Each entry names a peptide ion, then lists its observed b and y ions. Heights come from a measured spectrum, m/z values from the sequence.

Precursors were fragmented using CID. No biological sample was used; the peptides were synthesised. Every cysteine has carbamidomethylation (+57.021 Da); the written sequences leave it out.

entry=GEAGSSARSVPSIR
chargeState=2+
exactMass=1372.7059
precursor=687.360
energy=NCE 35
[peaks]
258.108 (1.0) <b3>,
288.203 (0.9) <y2>,
315.130 (0.7) <b4>,
375.235 (1.0) <y3>,
402.162 (0.5) <b5>,
402.186 (0.5) <b9++>,
407.748 (0.5) <y7++>,
443.267 (2.1) <y8++>,
472.288 (15.6) <y4>,
486.783 (1.9) <y9++>,
489.194 (0.9) <b6>,
500.246 (0.4) <b11++>,
530.299 (1.3) <y10++>,
543.762 (0.6) <b12++>,
558.810 (2.2) <y11++>,
560.231 (0.7) <b7>,
571.356 (4.1) <y5>,
594.328 (100.0) <y12++>,
600.304 (1.0) <b13++>,
658.388 (10.5) <y6>,
716.332 (4.7) <b8>,
803.364 (2.8) <b9>,
814.489 (0.4) <y7>,
885.526 (1.6) <y8>,
902.433 (16.0) <b10>,
972.559 (0.2) <y9>,
999.485 (0.7) <b11>,
1059.591 (0.2) <y10>,
1086.517 (3.0) <b12>,
1116.612 (0.2) <y11>,
1187.649 (0.1) <y12>,
1199.601 (9.9) <b13>

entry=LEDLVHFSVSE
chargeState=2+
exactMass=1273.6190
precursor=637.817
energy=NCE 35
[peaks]
235.092 (43.7) <y2>,
243.134 (10.8) <b2>,
334.161 (5.1) <y3>,
353.164 (0.1) <y6++>,
354.190 (0.2) <b6++>,
358.161 (9.9) <b3>,
421.193 (4.0) <y4>,
427.724 (0.4) <b7++>,
459.240 (0.4) <y8++>,
471.240 (7.3) <b8++>,
471.245 (7.3) <b4>,
516.753 (0.8) <y9++>,
520.774 (4.8) <b9++>,
564.290 (24.5) <b10++>,
568.261 (11.0) <y5>,
570.313 (12.3) <b5>,
581.275 (1.4) <y10++>,
705.320 (28.5) <y6>,
707.372 (15.6) <b6>,
804.389 (15.3) <y7>,
854.441 (11.3) <b7>,
917.473 (6.8) <y8>,
941.473 (20.6) <b8>,
1032.500 (43.2) <y9>,
1040.541 (100.0) <b9>,
1127.573 (29.6) <b10>,
1161.542 (2.5) <y10>

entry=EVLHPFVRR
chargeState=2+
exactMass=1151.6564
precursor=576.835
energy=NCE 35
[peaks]
175.119 (16.9) <y1>,
229.118 (4.8) <b2>,
240.134 (2.9) <b4++>,
289.182 (1.6) <y4++>,
331.220 (6.7) <y2>,
337.708 (7.6) <y5++>,
342.202 (3.9) <b3>,
362.195 (1.0) <b6++>,
406.238 (31.7) <y6++>,
430.288 (9.2) <y3>,
462.780 (23.1) <y7++>,
479.261 (36.2) <b4>,
489.780 (6.0) <b8++>,
512.314 (87.1) <y8++>,
674.410 (100.0) <y5>,
723.382 (5.0) <b6>,
811.469 (9.5) <y6>,
822.451 (8.9) <b7>,
924.553 (5.7) <y7>,
978.552 (47.5) <b8>,
1023.621 (8.8) <y8>

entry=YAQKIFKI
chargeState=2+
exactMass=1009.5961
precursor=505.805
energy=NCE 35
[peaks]
235.108 (32.0) <b2>,
246.134 (3.2) <b4++>,
260.197 (19.3) <y2>,
363.166 (14.0) <b3>,
376.211 (4.3) <b6++>,
388.755 (21.2) <y6++>,
407.265 (18.4) <y3>,
424.274 (22.3) <y7++>,
440.258 (100.0) <b7++>,
491.261 (11.7) <b4>,
520.349 (12.2) <y4>,
604.345 (23.5) <b5>,
648.444 (32.3) <y5>,
751.414 (63.0) <b6>,
776.503 (44.0) <y6>,
847.540 (11.4) <y7>,
879.509 (15.9) <b7>

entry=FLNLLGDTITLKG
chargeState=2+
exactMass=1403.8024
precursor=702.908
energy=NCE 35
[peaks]
204.134 (2.2) <y2>,
261.160 (6.6) <b2>,
317.218 (2.6) <y3>,
374.216 (1.5) <y7++>,
375.203 (16.9) <b3>,
418.266 (10.7) <y4>,
459.269 (1.2) <y9++>,
488.287 (21.3) <b4>,
531.350 (4.7) <y5>,
601.371 (30.3) <b5>,
629.374 (5.0) <y12++>,
632.398 (9.6) <y6>,
658.392 (9.1) <b6>,
665.392 (4.6) <b12++>,
747.425 (11.4) <y7>,
773.419 (5.0) <b7>,
804.446 (100.0) <y8>,
874.467 (4.5) <b8>,
917.530 (58.8) <y9>,
987.551 (6.5) <b9>,
1030.614 (11.4) <y10>,
1088.599 (5.4) <b10>,
1144.657 (27.6) <y11>,
1201.683 (11.3) <b11>,
1257.741 (1.0) <y12>